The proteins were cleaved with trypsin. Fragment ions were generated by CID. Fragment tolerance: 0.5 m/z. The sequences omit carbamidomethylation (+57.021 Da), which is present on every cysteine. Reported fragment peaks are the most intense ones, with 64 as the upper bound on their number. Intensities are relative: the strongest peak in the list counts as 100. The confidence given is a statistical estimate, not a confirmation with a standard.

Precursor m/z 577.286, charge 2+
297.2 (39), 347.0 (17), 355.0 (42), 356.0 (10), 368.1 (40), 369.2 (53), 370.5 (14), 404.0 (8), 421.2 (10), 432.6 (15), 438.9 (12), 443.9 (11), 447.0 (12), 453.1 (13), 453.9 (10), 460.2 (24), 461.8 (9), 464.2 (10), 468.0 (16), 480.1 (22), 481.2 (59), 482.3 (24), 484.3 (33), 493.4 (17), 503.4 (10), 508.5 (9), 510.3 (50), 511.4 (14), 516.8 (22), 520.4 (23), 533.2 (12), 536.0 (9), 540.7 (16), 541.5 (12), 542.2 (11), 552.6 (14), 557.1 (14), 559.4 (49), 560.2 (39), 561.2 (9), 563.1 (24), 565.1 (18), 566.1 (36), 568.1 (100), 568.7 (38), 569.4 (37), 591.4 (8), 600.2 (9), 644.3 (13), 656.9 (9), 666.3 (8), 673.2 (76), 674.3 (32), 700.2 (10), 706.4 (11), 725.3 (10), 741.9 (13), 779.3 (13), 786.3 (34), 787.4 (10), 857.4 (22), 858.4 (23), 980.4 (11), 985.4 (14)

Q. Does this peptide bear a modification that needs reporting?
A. No.

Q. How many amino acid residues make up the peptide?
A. 10 residues in total.

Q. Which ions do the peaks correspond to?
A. 347.0 (y3), 510.3 (y4), 673.2 (y5), 786.3 (y6), 857.4 (y7), 985.4 (y8), 493.4 (y8++), 297.2 (b3), 368.1 (b4), 481.2 (b5), 644.3 (b6), 464.2 (b5-NH3), 568.1 (prec-H2O++), 482.3 (b5 isotope), 511.4 (y4 isotope), 674.3 (y5 isotope), 787.4 (y6 isotope)

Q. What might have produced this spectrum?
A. PAQALYYGDR
Probability correct: 0.99

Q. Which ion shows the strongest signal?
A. The annotation at m/z 568.1 is prec-H2O++, which stands for the whole peptide after loss of water.

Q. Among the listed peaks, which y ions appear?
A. y3, y4, y5, y6, y7 and y8.

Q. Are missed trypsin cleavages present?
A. Zero missed sites.